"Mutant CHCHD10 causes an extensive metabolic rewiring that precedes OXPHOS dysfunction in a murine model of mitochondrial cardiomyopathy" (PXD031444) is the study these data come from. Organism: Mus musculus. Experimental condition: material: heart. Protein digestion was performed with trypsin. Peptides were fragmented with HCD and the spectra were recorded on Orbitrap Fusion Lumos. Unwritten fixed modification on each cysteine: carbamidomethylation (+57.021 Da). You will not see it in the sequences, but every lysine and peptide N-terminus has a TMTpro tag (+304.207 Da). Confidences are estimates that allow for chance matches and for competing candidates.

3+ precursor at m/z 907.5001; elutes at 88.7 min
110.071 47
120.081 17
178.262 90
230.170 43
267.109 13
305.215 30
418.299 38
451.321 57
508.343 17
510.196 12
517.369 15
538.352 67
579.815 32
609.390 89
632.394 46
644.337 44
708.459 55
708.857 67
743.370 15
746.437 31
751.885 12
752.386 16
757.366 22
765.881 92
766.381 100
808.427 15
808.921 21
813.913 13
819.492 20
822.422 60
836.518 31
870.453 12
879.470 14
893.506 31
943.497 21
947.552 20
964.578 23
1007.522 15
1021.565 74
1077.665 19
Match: LVDNFQHEENLLQQVASK (confident)
Share of listed intensity explained: 81%
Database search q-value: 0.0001
Protein: E3 ubiquitin-protein ligase TRIP12 (Trip12, G5E870)
Residues: 635-652
Taxon: Mus musculus
Ions assigned: b_10++ 13C = 766.381, b_10++ = 765.881, y_3+ = 609.390, b_6+ = 1021.565, b_9++ = 708.857, y_2+ = 538.352, b_11++ = 822.422, y_1+ = 451.321, y_4+ = 708.459, imm. H = 110.071, b_3+ = 632.394, b_8++ = 644.337, b_1+ = 418.299, b_7++ = 579.815, b_4+ = 746.437, b_5+ = 893.506, y_5+ = 836.518, tag ion = 305.215, y_6+ = 964.578, b_10-NH3++ = 757.366, y_5-NH3+ = 819.492, y_6-NH3+ = 947.552, y_7+ = 1077.665, imm. F = 120.081, b_2+ = 517.369, HE internal = 267.109, b_11-NH3++ = 813.913, b_12-NH3++ = 870.453, HEEN internal = 510.196